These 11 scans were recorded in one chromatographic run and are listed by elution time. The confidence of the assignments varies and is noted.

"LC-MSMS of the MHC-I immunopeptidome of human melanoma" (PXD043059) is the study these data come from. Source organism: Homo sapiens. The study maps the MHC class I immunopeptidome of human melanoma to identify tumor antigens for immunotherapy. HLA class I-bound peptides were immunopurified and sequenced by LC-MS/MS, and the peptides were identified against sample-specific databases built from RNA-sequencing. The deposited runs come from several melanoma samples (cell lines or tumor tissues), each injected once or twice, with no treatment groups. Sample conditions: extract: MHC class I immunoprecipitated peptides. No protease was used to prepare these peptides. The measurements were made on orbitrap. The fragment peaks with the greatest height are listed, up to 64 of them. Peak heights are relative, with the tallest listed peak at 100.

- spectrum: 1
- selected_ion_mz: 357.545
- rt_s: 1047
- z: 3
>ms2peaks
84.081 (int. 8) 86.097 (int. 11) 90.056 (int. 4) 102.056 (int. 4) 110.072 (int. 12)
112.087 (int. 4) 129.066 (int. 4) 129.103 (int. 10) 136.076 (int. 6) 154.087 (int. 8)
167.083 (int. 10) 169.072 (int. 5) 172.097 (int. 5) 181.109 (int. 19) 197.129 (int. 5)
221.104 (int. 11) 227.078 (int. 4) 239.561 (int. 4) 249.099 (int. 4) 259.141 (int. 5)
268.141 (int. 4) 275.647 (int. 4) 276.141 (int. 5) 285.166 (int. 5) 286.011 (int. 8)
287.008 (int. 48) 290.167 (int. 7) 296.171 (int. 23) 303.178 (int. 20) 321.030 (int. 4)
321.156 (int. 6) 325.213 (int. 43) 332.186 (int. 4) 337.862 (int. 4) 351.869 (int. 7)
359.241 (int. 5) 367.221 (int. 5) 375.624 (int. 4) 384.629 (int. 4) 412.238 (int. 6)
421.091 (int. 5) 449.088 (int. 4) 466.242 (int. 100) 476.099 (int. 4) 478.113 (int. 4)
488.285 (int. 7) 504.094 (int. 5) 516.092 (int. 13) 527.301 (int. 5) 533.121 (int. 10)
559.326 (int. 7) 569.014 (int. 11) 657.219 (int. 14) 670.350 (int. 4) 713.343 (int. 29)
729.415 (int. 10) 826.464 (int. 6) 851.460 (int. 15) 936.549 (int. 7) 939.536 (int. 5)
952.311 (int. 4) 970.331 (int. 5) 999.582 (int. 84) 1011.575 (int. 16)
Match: RRAQAERLA
Assignment confidence: probable, 90%
Alternative assignments: none found
Modified residues: none | Monoisotopic mass: 1069.6105 Da | Explained intensity: 10% | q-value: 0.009 | Protein: NADH dehydrogenase [ubiquinone] 1 beta subcomplex subunit 4 (NDUFB4, O95168) | Residues: 30-38
Peak annotations: b7-17 851.460; imm. L/I 86.097; parent-17^3 351.869; y5 559.326; y4 488.285; b3-17 367.221; y3 359.241; imm. R-17 112.087; imm. E 102.056; y6-17 670.350; y1 90.056

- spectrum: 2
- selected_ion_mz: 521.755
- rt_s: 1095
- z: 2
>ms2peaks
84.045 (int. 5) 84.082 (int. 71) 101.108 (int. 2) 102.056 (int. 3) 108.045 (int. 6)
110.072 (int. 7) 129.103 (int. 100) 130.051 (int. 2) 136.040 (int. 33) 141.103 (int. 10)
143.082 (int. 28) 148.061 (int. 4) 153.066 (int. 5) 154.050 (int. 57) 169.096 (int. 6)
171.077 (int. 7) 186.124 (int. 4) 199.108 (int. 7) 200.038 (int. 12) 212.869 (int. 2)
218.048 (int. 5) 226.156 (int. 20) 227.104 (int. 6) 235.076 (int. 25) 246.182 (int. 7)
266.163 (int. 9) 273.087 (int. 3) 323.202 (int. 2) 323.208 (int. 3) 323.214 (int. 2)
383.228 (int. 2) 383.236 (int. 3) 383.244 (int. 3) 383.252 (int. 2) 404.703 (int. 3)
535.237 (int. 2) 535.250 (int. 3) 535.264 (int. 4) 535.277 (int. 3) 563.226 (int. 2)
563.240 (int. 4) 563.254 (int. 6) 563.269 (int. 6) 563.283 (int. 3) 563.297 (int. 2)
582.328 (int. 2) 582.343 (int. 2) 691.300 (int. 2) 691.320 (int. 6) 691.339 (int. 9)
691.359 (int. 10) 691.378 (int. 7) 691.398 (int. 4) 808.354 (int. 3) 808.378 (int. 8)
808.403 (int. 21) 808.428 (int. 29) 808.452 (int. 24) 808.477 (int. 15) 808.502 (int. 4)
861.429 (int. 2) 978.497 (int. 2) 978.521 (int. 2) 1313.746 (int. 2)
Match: SM(+15.99)PEQAHKV
Assignment confidence: probable, 90%
Alternative assignments: none found
Modified residues: oxidation on M2 | Monoisotopic mass: 1041.4913 Da | Explained intensity: 25% | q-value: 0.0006 | Protein: Lon protease homolog 2, peroxisomal (LONP2, Q86WA8) | Residues: 281-289
Peak annotations: imm. K-17 84.082; y7 808.428; b2 235.076; b2-64 171.077; y2 246.182; imm. H 110.072; imm. E-18 84.045; imm. E 102.056; y3 383.244; y5 582.343; imm. K 101.108; b8-64 861.429

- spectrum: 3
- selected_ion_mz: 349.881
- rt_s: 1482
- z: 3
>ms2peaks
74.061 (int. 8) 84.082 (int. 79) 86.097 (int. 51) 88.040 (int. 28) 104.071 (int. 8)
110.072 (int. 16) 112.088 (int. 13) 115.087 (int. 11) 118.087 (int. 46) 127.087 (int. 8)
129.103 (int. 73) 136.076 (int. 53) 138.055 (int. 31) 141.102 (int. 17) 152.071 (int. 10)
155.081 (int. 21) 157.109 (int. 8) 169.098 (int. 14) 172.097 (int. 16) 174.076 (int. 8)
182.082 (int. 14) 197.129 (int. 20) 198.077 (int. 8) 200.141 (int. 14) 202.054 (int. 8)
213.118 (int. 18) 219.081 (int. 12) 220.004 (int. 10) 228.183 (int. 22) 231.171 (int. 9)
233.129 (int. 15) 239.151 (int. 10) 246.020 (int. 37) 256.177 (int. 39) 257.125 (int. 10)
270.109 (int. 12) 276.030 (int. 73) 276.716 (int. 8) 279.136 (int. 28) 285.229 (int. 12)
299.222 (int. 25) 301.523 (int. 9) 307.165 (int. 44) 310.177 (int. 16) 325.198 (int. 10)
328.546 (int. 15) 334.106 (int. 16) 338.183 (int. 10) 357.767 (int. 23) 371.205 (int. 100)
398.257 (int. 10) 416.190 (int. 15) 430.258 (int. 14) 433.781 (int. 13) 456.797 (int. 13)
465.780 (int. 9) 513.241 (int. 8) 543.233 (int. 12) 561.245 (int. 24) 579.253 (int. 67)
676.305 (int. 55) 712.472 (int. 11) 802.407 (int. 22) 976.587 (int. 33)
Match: AM(+15.99)DKKKVLV
Assignment confidence: probable, 90%
Alternative assignments: none found
Modified residues: oxidation on M2 | Monoisotopic mass: 1046.6158 Da | Explained intensity: 24% | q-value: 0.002 | Protein: 26S proteasome regulatory subunit 8 (PSMC5, P62195) | Residues: 79-87
Peak annotations: imm. K-17 84.082; imm. L/I 86.097; y1 118.087; y8 976.587; imm. D 88.040; y6^2 357.767; b2-64 155.081; b3 334.106; parent-64^3 328.546; b2 219.081; b3-64 270.109; y2 231.171; b8^2 465.780

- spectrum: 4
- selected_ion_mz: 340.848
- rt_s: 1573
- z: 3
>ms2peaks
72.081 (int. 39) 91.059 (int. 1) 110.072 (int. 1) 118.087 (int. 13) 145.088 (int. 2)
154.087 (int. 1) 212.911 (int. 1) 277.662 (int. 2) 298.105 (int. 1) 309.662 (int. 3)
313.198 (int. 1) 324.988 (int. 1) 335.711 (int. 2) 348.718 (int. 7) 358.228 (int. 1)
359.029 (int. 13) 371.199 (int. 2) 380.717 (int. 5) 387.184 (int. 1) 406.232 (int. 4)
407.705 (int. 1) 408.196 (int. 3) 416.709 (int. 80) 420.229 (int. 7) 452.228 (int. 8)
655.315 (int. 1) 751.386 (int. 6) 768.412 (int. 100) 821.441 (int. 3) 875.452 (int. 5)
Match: RM(+15.99)SARVDAV
Assignment confidence: probable, 90%
Alternative assignments: none found
Modified residues: oxidation on M2 | Monoisotopic mass: 1019.5182 Da | Explained intensity: 78% | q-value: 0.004 | Protein: Charged multivesicular body protein 1b (CHMP1B, Q7LBR1) | Residues: 67-75
Peak annotations: b7-64 768.412; b7^2 416.709; imm. V 72.081; y1 118.087; b8^2 452.228; b7-17^2 408.196; b5^2 309.662; b7-18^2 407.705

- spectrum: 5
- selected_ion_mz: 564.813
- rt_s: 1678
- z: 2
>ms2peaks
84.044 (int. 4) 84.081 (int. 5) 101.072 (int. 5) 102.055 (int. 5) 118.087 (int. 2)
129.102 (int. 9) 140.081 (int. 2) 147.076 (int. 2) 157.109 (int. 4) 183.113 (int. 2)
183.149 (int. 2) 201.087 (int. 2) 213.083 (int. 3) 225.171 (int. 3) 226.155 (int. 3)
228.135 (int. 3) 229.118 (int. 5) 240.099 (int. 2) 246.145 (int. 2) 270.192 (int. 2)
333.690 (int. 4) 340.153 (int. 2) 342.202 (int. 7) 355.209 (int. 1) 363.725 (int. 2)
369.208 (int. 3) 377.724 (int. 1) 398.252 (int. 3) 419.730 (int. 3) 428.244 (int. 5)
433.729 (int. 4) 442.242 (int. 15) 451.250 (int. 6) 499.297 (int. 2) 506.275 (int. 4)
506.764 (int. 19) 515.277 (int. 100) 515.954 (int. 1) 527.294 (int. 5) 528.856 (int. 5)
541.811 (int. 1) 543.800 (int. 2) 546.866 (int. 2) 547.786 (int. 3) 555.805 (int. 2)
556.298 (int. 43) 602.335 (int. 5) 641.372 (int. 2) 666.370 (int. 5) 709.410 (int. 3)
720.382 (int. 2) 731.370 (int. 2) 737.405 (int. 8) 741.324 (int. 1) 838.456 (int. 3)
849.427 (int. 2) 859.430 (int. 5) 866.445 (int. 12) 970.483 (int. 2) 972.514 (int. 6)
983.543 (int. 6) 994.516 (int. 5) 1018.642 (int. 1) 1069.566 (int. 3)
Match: RLQERAEQV
Assignment confidence: secure, 99%
Alternative assignments: none found
Modified residues: none | Monoisotopic mass: 1127.6047 Da | Explained intensity: 44% | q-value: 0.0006 | Protein: Interleukin-17 receptor C (IL17RC, Q8NAC3) | Residues: 747-755
Peak annotations: parent-17^2 556.298; b7^2 442.242; b7-17 866.445; b6-17 737.405; b5^2 342.202; y8 972.514; y2-17 229.118; b5-17 666.370; b8-17 994.516; b4 527.294; imm. E 102.055; y7 859.430; y5 602.335; imm. Q 101.072; imm. E-18 84.044; b5-17^2 333.690; b7-17^2 433.729; b8^2 506.275; y2-18 228.135; b3 398.252; b6-17^2 369.208; a4 499.297; parent-18^2 555.805; b2 270.192; y6 731.370; y2 246.145; y1 118.087; b6^2 377.724

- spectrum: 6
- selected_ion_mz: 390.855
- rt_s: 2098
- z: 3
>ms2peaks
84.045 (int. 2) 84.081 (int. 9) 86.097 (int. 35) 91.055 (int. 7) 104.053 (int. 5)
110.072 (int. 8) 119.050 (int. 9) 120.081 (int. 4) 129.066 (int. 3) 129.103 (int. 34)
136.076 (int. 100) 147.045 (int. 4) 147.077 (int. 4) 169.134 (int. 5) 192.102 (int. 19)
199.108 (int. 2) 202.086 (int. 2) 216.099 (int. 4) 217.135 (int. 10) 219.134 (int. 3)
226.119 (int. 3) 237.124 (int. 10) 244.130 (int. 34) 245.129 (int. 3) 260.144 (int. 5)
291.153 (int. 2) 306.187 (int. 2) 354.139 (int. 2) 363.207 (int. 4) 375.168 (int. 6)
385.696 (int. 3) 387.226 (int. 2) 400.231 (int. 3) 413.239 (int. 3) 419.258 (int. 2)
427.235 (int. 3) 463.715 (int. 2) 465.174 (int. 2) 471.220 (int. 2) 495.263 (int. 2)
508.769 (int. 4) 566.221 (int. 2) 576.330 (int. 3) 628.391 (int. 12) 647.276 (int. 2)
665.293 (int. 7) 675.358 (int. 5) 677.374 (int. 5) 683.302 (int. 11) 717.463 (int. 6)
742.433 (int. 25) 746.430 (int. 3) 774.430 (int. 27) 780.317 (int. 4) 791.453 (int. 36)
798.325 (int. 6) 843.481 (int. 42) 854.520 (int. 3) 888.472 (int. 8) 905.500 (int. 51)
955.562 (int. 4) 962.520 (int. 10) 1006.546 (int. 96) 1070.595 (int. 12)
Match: IMKDPDDHTV
Assignment confidence: probable, 90%
Alternative assignments: none found
Modified residues: none | Monoisotopic mass: 1169.5387 Da | Explained intensity: 14% | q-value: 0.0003 | Protein: NADH-cytochrome b5 reductase 3 (CYB5R3, P00387) | Residues: 194-203
Peak annotations: imm. L/I 86.097; y6 683.302; a2 217.135; imm. K-17 84.081; imm. H 110.072; y6-18 665.293; y7 798.325; imm. M 104.053; y7-18 780.317; b2 245.129; y2 219.134; y4 471.220; y8^2 463.715

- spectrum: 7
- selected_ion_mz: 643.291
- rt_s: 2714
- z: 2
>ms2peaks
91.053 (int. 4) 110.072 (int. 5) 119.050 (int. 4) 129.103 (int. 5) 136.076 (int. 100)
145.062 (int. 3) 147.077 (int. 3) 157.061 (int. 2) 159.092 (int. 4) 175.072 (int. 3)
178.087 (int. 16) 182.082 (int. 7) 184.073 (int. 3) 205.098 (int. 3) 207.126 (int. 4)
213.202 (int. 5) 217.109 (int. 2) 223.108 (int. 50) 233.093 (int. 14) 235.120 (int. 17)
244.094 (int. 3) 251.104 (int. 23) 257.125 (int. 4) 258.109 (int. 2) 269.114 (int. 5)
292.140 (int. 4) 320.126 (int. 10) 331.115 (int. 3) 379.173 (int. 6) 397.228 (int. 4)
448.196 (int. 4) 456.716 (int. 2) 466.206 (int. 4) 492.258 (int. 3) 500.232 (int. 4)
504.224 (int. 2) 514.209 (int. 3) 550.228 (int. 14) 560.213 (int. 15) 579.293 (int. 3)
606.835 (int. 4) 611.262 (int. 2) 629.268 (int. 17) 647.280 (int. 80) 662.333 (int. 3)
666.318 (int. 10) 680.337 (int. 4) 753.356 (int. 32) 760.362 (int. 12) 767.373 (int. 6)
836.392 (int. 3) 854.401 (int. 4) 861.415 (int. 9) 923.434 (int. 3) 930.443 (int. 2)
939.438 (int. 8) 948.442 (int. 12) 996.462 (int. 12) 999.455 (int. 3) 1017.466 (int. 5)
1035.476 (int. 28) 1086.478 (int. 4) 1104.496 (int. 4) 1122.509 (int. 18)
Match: YSSSTLPHGSSY
Assignment confidence: secure, 99%
Alternative assignments: none found
Modified residues: none | Monoisotopic mass: 1284.5622 Da | Explained intensity: 72% | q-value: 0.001 | Protein: Intersectin-2 (ITSN2, Q9NZM3) | Residues: 182-193
Peak annotations: imm. Y 136.076; y6 647.280; a2 223.108; y10 1035.476; b2 251.104; y11 1122.509; y6-18 629.268; PH internal 235.120; b2-18 233.093; y5 550.228; y7 760.362; y9 948.442; b3-18 320.126; y8 861.415; y1 182.082; PHGS internal 379.173; y2 269.114; b10 1017.466; imm. H 110.072; b11 1104.496; PHG internal 292.140; PH-28 internal 207.126; b11-18 1086.478; PHGSS internal 466.206; b10-18^2 500.232; SS internal 175.072; b10-18 999.455; SS-28 internal 147.077; GS internal 145.062; SS-18 internal 157.061; b9-18^2 456.716

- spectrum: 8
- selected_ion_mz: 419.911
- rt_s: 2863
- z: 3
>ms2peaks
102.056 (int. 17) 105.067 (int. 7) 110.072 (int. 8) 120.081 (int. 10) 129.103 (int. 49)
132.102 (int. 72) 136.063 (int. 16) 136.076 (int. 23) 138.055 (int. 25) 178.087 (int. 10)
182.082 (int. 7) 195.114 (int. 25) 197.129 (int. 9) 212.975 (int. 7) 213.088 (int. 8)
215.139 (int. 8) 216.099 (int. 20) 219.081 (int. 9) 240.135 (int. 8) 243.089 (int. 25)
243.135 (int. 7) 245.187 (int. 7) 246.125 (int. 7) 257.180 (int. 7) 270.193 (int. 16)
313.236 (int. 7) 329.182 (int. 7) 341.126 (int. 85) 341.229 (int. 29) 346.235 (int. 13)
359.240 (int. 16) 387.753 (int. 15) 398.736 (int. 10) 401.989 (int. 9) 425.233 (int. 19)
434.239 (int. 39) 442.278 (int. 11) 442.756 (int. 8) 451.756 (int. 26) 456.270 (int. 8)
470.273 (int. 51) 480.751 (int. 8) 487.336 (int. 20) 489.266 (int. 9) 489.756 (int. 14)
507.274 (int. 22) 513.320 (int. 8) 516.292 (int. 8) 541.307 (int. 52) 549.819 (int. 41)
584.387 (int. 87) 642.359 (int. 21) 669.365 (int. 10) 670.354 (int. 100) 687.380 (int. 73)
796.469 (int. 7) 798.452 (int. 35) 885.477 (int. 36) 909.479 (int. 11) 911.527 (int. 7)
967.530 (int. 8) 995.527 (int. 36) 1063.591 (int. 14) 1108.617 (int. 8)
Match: RLAEAEKSQLI
Assignment confidence: secure, 99%
Alternative assignments: none found
Modified residues: none | Monoisotopic mass: 1256.7089 Da | Explained intensity: 41% | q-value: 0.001 | Protein: Flotillin-1 (FLOT1, O75955) | Residues: 296-306
Peak annotations: b6 670.354; y1 132.102; b5 541.307; b4 470.273; b8-18^2 434.239; b9-18 995.527; b8 885.477; b7 798.452; b3 341.229; b9^2 507.274; a6 642.359; imm. E 102.056; b2 270.193; a4 442.278; b10-18 1108.617; a3 313.236; y2 245.187; AEK internal 329.182

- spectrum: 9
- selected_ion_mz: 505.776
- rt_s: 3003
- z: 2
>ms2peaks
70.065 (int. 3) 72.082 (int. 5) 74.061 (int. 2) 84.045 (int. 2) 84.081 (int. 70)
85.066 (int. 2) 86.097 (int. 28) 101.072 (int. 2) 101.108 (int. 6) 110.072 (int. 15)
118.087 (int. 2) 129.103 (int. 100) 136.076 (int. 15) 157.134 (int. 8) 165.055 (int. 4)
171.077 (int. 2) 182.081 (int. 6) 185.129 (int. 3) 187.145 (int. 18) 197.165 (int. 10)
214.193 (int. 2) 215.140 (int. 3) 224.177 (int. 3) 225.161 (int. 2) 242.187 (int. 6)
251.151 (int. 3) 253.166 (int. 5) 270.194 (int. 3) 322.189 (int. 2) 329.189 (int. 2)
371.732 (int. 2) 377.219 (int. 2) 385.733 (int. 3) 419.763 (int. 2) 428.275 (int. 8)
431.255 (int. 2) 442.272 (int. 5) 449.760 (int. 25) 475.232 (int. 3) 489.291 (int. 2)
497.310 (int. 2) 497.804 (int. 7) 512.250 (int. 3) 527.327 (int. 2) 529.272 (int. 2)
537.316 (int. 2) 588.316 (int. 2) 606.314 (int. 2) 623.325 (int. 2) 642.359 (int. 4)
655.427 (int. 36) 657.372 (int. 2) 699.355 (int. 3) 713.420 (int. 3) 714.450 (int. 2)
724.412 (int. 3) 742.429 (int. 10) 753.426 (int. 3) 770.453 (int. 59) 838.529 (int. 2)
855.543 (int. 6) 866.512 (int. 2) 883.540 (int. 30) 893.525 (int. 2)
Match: TLAHIHYGV
Assignment confidence: uncertain, 55%
Alternative assignments: something else - uncertain, 45%
Peak annotations: imm. L/I 86.097; a2 187.145; imm. H 110.072; imm. Y 136.076; imm. V 72.082; b2 215.140; y4 475.232; y1 118.087; a1 74.061; y5 588.316

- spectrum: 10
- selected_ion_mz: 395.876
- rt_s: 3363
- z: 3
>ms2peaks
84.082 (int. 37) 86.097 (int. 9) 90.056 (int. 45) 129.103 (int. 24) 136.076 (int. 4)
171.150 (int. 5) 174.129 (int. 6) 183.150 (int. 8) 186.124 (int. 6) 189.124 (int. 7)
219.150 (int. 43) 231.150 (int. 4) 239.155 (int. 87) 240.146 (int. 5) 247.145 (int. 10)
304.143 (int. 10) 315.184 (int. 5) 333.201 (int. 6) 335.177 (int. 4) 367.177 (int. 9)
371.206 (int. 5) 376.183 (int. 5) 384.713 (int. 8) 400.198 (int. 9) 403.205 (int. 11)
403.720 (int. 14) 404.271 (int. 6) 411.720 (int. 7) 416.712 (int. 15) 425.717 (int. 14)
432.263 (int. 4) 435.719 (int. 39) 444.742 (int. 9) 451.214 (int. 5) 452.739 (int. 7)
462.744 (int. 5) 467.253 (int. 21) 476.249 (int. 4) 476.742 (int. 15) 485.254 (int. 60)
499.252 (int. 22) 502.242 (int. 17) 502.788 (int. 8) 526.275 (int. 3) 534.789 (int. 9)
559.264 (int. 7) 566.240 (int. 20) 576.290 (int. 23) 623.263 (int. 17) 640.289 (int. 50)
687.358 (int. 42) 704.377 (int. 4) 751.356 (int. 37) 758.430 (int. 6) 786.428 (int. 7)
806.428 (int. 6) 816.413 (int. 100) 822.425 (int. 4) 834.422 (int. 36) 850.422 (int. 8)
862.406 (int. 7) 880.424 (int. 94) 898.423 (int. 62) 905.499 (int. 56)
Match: RM(+15.99)FDGKFVVA
Assignment confidence: secure, 99%
Alternative assignments: none found
Modified residues: oxidation on M2 | Monoisotopic mass: 1184.6012 Da | Explained intensity: 36% | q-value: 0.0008 | Protein: Serine/threonine-protein kinase Kist (UHMK1, Q8TAS1) | Residues: 392-401
Peak annotations: b7-18 880.424; b7 898.423; y1 90.056; b6-64 687.358; b6 751.356; imm. K-17 84.082; b8^2 499.252; b4 566.240; b5 623.263; b4-64 502.242; b2 304.143; b6-18^2 367.177; y2 189.124; b5-64 559.264; b2-64 240.146; b3 451.214; b6^2 376.183; GKFV internal 432.263

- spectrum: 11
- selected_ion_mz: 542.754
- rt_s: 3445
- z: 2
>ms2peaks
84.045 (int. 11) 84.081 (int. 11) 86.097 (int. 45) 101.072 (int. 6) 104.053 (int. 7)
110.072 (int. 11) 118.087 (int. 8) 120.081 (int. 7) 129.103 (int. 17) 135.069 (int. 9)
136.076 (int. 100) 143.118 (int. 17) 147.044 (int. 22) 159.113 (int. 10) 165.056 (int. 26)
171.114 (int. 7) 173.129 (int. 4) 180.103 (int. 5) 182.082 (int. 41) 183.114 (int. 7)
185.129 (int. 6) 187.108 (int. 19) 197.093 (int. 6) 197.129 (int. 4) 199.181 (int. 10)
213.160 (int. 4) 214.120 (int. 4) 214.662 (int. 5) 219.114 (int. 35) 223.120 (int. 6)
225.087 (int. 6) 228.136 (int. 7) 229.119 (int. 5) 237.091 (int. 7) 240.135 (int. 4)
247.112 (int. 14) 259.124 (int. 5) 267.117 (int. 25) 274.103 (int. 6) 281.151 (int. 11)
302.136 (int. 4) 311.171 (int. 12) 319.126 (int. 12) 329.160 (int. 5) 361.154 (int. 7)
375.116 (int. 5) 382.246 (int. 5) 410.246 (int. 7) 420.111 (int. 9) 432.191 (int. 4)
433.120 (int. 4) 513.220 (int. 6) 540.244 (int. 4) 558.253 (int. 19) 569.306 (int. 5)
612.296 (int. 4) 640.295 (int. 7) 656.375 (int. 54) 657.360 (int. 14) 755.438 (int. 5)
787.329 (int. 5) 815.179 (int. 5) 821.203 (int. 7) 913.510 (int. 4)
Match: VSDAANVM(+15.99)VY
Assignment confidence: secure, 99%
Alternative assignments: none found
Modified residues: oxidation on M8 | Monoisotopic mass: 1083.4907 Da | Explained intensity: 32% | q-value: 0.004 | Protein: Lysine-specific demethylase 3A (KDM3A, Q9Y4C1) | Residues: 1123-1132
Peak annotations: imm. Y 136.076; y1 182.082; b2 187.108; b6 558.253; y2 281.151; a2 159.113; imm. M 104.053; NVM(+15.99) internal 361.154; b7-17 640.295; SDA internal 274.103; b8-17 787.329; b3 302.136; b6-18 540.244; ANVM(+15.99) internal 432.191